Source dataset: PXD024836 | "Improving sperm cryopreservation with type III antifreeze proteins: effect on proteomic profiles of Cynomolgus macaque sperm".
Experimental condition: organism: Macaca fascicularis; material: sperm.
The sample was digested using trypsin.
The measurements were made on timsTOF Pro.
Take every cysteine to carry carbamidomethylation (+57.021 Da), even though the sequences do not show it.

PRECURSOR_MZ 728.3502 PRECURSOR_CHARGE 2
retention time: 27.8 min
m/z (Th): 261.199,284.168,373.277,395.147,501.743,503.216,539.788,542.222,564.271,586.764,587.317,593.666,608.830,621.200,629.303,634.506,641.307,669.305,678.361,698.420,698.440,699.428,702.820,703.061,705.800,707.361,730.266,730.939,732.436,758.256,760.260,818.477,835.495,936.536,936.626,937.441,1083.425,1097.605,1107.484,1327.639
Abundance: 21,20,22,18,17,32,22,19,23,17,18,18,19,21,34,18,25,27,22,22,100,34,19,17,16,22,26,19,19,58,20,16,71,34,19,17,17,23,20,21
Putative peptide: GAACCTHPLDLLK
Assignment confidence: moderate, 80%
Observed mass: 1454.686 Da
Ion assignments: 373.277 = y3, 539.788 = y9-H2O^2, 542.222 = b10^2, 621.200 = b6, 698.440 = y6, 730.266 = a7, 758.256 = b7, 818.477 = y7-NH3, 835.495 = y7, 936.536 = y8, 1083.425 = b10, 1327.639 = y11